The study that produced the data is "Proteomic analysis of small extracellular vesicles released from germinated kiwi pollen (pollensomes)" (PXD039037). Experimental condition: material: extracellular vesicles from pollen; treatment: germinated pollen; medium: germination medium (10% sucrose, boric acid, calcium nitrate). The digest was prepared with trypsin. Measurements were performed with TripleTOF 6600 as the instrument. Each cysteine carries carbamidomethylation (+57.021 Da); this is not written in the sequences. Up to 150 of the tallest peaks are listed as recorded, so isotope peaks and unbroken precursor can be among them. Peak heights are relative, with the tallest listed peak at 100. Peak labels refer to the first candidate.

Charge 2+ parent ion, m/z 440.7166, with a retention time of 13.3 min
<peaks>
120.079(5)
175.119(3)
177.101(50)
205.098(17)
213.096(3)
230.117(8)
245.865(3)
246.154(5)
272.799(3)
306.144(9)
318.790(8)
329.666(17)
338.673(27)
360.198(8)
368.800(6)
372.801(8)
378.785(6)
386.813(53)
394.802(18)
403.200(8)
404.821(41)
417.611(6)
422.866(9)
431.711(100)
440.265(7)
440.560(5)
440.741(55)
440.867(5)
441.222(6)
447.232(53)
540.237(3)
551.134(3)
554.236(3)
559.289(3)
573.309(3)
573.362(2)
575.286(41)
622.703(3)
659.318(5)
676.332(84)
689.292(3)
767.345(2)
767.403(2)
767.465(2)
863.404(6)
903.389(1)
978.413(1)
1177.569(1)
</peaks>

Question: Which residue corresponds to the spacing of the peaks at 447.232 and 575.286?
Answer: The residue matching the gap of 128.054 is glutamine (Q), residue mass 128.059.

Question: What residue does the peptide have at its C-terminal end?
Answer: Arginine, R.

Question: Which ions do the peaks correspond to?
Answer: prec-H2O²⁺ at 431.71, y6 at 676.33, y4 at 447.23, a2 at 177.10, y5 at 575.29, y6²⁺ at 338.67, b2 at 205.10, y6-H2O²⁺ at 329.67, b3 at 306.14, y3 at 360.20, y7-H2O²⁺ at 403.20, imm F at 120.08, y2 at 246.15, y6-NH3 at 659.32, y1 at 175.12, b7-NH3 at 689.29

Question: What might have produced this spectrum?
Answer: GFTQSNAR (0.99)